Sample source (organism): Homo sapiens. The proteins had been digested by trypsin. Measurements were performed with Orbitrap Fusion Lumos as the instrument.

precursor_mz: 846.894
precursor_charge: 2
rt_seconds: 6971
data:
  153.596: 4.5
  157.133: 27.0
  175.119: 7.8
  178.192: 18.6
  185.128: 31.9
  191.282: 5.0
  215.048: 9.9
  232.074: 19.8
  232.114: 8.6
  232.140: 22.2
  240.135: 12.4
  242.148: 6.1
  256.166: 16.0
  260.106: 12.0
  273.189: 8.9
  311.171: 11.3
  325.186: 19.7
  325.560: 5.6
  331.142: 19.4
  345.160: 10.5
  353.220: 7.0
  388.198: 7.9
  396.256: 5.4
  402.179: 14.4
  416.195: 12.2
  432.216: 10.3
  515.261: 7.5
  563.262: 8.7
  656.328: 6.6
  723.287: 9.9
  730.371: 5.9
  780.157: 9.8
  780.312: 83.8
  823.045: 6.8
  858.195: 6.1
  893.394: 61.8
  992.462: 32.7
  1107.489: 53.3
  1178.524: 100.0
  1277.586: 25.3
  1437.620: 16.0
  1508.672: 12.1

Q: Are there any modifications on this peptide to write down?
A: Yes: carbamidomethylation on C4 and carbamidomethylation on C11.

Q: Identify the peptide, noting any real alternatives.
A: ALAC[+57.0215]VADVLGC[+57.0215]MAEGR
Assignment confidence: confident
Also possible: none

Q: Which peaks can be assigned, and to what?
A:
157.133 → a2
175.119 → y1
185.128 → b2
232.074 → int AC[+57.0215]
232.140 → y2
256.166 → b3
260.106 → int C[+57.0215]V
331.142 → int AC[+57.0215]V
345.160 → int LAC[+57.0215]
388.198 → a4
402.179 → int AC[+57.0215]VA
416.195 → b4
432.216 → y4
515.261 → b5
563.262 → y5
723.287 → y6
780.312 → y7
893.394 → y8
992.462 → y9
1107.489 → y10
1178.524 → y11
1277.586 → y12
1437.620 → y13
1508.672 → y14